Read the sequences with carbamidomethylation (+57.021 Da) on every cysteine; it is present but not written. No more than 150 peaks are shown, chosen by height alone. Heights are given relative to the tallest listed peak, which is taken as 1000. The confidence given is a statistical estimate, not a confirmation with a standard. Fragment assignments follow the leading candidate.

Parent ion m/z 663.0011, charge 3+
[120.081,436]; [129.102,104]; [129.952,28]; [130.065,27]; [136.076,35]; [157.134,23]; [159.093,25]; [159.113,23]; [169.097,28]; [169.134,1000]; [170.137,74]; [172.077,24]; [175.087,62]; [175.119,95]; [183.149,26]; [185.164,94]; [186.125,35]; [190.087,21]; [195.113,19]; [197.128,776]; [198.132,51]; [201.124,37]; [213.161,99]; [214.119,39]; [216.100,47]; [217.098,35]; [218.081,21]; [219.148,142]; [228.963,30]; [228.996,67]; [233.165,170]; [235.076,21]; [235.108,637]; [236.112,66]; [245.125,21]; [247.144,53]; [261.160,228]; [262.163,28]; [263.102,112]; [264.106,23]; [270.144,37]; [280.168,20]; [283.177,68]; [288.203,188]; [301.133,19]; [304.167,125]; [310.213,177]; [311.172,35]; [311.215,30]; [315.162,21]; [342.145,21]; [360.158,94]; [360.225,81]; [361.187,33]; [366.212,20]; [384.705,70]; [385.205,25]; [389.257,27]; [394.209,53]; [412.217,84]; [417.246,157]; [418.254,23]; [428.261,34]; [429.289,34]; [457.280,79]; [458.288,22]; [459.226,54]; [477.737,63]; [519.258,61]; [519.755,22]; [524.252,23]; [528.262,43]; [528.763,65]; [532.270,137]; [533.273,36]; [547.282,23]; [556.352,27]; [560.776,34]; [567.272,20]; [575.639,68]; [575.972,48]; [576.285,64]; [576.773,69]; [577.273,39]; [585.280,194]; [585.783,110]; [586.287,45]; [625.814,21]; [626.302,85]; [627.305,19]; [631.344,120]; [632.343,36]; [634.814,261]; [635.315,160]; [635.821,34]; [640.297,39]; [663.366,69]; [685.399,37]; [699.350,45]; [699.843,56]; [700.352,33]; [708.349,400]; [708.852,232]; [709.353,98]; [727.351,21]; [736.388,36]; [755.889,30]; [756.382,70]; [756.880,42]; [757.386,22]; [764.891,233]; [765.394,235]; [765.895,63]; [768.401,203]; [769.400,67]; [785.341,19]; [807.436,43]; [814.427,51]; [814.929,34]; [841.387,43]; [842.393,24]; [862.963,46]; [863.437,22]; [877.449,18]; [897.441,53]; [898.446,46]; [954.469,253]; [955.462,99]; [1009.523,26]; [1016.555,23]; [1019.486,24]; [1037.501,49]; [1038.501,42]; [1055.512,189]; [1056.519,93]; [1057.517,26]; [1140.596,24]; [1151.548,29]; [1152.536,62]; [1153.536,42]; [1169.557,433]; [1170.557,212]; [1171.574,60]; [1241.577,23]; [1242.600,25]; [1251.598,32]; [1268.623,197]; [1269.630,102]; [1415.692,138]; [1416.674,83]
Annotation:
120.081: immonium F
169.134: internal-PV-CO
170.137: internal-PV-CO 13C
175.119: y1
185.164: internal-VI-CO
186.125: internal-VN-CO
197.128: internal-PV
198.132: internal-PV 13C
213.161: internal-VI
214.119: internal-VN
216.100: internal-NT
219.148: internal-FV-CO
233.165: internal-IF-CO
235.108: a2
236.112: a2 13C
247.144: internal-FV
261.160: internal-IF
262.163: internal-IF 13C
263.102: b2
264.106: b2 13C
288.203: y2
310.213: internal-PVI
311.215: internal-PVI 13C
342.145: b3-H2O
360.158: b3
360.225: internal-VIF
361.187: internal-FVN
384.705: y6++
385.205: y6++ 13C
417.246: y3
457.280: internal-FPVI
458.288: internal-FPVI 13C
459.226: b4
477.737: y8++
519.258: y9-H2O++
519.755: y9-H2O++ 13C
528.262: y9++
532.270: y4
533.273: y4 13C
556.352: internal-PVIFV
575.639: y15+++
575.972: y15+++ 13C
576.285: y10-H2O++
576.773: y10-NH3++
577.273: y10-NH3++ 13C
585.280: y10++
585.783: y10++ 13C
586.287: y10++ 13C2
625.814: y11-H2O++
626.302: y11-NH3++
631.344: y5
632.343: y5 13C
634.814: y11++
635.315: y11++ 13C
635.821: y11++ 13C2
699.350: y12-H2O++
699.843: y12-NH3++
700.352: y12-NH3++ 13C
708.349: y12++
708.852: y12++ 13C
709.353: y12++ 13C2
755.889: y13-H2O++
756.382: y13-NH3++
756.880: y13-NH3++ 13C
757.386: y13-NH3++ 13C2
764.891: y13++
765.394: y13++ 13C
765.895: y13++ 13C2
768.401: y6
769.400: y6 13C
814.427: y14++
814.929: y14++ 13C
841.387: b15-H2O++
862.963: y15++
897.441: y7
898.446: y7 13C
954.469: y8
1037.501: y9-H2O
1038.501: y9-H2O 13C
1055.512: y9
1056.519: y9 13C
1057.517: y9 13C2
1151.548: y10-H2O
1152.536: y10-NH3
1153.536: y10-NH3 13C
1169.557: y10
1170.557: y10 13C
1251.598: y11-NH3
1268.623: y11
1269.630: y11 13C
1415.692: y12
Best hit: DFPVIFVNTGEHVDELR (firm, 99%)
Modifications: none
Error: -1.6 ppm
Intensity explained: 83%
Neutral mass: 1985.981 Da
Order not shown by the fragments: D1-F2

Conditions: Sample details: organism: Metallosphaera javensis; material: whole cells; treatment: none (host monoculture). Proteins were digested with trypsin. The instrument in this experiment was Orbitrap Exploris 480; ions were fragmented by HCD.